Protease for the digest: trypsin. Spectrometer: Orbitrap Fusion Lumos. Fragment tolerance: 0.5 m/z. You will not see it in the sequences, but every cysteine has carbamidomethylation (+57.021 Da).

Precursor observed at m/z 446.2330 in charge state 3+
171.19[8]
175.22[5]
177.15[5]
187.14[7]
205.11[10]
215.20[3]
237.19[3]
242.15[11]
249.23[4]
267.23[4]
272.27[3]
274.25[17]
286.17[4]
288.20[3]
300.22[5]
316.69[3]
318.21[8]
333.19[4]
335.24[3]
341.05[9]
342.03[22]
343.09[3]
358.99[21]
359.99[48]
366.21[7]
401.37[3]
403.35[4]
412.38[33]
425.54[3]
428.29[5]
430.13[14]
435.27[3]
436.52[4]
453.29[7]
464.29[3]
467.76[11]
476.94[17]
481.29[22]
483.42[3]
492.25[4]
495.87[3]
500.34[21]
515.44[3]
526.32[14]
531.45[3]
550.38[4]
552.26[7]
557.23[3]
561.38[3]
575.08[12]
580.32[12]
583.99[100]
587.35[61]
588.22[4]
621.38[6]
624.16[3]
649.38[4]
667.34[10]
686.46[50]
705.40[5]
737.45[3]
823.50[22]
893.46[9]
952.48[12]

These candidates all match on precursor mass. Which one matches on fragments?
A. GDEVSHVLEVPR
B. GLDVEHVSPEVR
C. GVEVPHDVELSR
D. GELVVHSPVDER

Choose B, GLDVEHVSPEVR. Matches among the b and y ions: 6 for A, 15 for B, 8 for C and 4 for D.

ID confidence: high, 99%
Annotated peaks: b2 (171.19) | y1 (175.22) | y2 (274.25) | b3 (286.17) | y7^2+ (412.38) | b9^2+ or y8-18^2+ (467.76) | y8^2+ (476.94) | y4 (500.34) | y9^2+ (526.32) | y10-18^2+ (575.08) | y10^2+ (583.99) | y5 (587.35) | y5 M+1 (588.22) | y6 (686.46) | y7 (823.50) | y8 (952.48)